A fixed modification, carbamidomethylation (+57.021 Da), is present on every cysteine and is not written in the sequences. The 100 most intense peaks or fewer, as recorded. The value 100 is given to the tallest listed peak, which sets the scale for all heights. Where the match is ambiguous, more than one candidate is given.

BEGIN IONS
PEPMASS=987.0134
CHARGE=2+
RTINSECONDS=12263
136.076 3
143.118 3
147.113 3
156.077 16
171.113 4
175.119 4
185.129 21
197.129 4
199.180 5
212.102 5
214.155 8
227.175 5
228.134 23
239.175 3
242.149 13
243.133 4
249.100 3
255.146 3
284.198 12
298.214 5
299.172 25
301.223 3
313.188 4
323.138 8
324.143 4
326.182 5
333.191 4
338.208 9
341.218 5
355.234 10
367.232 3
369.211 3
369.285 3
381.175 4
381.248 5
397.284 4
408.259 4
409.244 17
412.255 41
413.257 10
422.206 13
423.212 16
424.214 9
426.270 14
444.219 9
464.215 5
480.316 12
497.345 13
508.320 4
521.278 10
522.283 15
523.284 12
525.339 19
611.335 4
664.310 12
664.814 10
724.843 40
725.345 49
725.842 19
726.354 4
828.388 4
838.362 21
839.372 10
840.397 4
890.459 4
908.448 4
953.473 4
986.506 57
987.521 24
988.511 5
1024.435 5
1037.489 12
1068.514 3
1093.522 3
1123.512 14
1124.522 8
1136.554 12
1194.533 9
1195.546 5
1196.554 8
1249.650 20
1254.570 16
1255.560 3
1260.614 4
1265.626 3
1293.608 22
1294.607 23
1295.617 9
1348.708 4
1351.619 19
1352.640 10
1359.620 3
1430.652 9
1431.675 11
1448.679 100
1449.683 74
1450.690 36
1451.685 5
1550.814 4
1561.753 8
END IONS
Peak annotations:
mz,ion
156.077,y1 +H
255.146,y2 +V
326.182,y3 +A
611.335,y5 +WV
840.397,y7 +ND
953.473,y8 +L
1068.514,y9 +D
1254.570,y11 +GE
1351.619,y12 +P
1448.679,y13 +P
724.843,y13^2+
1561.753,y14 +L
185.129,b2 +LA
284.198,b3 +V
412.255,b4 +Q
525.339,b5 +L
1430.652,y13-H2O
1431.675,y13-NH3
508.320,b5-NH3
497.345,a5
299.172,int AVQ
341.218,int VQL
381.175,int PPGE
413.257,b4 isotope
725.345,y13^2+ isotope
725.842,y13^2+ 2nd isotope
1449.683,y13 isotope
1450.690,y13 2nd isotope
1451.685,y13 3rd isotope
First choice: LAVQLPPGEDLNDWVAVH
How sure: 99%
Competing matches: none close
Modified residues: none; Formula: C90H137N23O27; Taxon: Homo sapiens

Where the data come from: The sample originates from Homo sapiens. Experimental condition: material: peripheral blood mononuclear cell nuclear extract; treatment: none (nuclear proteome); extract: nuclear extract, FASP digest; method: label-free, SAX fractionation; fraction: SAX pH 3. Peptide fragmentation: HCD.